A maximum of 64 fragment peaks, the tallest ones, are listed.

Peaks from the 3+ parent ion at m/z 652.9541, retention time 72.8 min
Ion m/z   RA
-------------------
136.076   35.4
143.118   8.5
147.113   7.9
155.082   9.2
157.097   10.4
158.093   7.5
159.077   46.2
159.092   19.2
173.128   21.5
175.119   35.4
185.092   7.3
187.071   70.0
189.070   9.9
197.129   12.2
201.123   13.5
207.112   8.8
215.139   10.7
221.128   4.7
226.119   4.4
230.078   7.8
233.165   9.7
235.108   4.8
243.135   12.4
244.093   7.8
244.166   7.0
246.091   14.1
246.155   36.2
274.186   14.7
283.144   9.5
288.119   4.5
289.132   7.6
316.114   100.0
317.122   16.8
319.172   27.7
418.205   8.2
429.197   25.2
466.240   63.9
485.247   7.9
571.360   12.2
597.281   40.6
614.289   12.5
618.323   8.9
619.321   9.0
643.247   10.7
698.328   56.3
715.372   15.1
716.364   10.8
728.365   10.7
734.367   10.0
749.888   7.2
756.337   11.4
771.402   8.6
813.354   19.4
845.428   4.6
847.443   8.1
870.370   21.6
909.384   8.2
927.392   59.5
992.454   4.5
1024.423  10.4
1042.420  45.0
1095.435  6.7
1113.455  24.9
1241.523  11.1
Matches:
  DAEIVGMGAADGGDTMFGSR (confident, 99%)
Molecular formula: C79H125N23O31S2
Calculated mass: 1955.8353 Da
Precursor error: +2.6 ppm
Share of listed intensity explained: 64%
Protein match: Myosin motor domain-containing protein (DPMN_026642, A0A9D4RDQ0)
Position in protein: 518-537
Protein's organism: Dreissena polymorpha
Observed mass: 1955.840 Da
Residues whose order the peaks leave open: D1-A2, V5-M7, G8-A9, G18-S19
Peak assignments:
| m/z | ion |
|---|---|
| 175.119 | y1 |
| 319.172 | y3 |
| 466.240 | y4 |
| 597.281 | y5 |
| 698.328 | y6 |
| 813.354 | y7 |
| 870.370 | y8 |
| 927.392 | y9 |
| 1042.420 | y10 |
| 1113.455 | y11 |
| 1241.523 | y13 |
| 187.071 | b2 |
| 316.114 | b3 |
| 429.197 | b4 |
| 158.093 | y1-NH3 |
| 909.384 | y9-H2O |
| 1024.423 | y10-H2O |
| 159.077 | a2 |
| 288.119 | a3 |
| 157.097 | VG internal |
| 189.070 | GM internal |
| 215.139 | EI-CO internal |
| 230.078 | DGG internal |
| 243.135 | EI internal |
| 244.093 | ADG internal |
| 246.091 | GMG internal |

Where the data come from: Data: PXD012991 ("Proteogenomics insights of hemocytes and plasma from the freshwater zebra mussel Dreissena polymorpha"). Sample species: Dreissena polymorpha. Proteins were cut into peptides with trypsin. Spectrometer: Q Exactive.